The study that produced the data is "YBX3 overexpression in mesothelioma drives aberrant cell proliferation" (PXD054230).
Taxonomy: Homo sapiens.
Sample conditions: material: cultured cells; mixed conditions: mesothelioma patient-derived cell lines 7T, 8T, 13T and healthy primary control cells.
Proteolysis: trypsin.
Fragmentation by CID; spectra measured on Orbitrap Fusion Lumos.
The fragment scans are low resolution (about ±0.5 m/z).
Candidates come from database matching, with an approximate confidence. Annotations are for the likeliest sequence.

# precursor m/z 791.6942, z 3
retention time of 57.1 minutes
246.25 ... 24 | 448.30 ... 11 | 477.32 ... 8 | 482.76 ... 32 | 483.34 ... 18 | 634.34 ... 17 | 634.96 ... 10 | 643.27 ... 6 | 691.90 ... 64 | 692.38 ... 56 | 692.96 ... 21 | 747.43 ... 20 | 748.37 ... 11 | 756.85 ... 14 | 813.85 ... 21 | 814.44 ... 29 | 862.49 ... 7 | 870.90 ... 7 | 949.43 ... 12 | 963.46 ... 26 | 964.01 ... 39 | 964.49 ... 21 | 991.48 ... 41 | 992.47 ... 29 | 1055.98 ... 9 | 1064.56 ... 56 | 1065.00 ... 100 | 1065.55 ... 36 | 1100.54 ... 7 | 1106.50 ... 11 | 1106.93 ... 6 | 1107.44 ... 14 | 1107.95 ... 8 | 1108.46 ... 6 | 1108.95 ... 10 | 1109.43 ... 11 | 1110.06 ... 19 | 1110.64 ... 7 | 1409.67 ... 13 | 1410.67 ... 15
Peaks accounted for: 246.25 -> y2 +AR; 448.30 -> y4 +SD; 634.34 -> y6 +AD; 747.43 -> y7 +L; 862.49 -> y8 +D; 991.48 -> y9 +E; 1106.50 -> y10 +N(deam); 1409.67 -> y13 +FGV; 870.90 -> y16^2 +SED; 477.32 -> b2 +(tmtpro)-GD; 482.76 -> b6^2; 691.90 -> b10^2; 813.85 -> b12^2 +ED; 963.46 -> b15^2 +LAD; 1064.56 -> b17^2 +SD; 748.37 -> y7 M+1; 992.47 -> y9 M+1
Best candidate: (tmtpro)-GDRSEDFGVN(deam)EDLADSDAR
Confidence in the match: 98%
Elemental formula: C90[13C]7H150N26[15N]2O41 | Theoretical neutral mass: 2372.0689 Da | Bond coverage: 10 of 18 | Protein: Annexin A1 (ANXA1, P04083) | Residues: 186-204 | Taxon: Homo sapiens | Precursor neutral mass: 2372.061 Da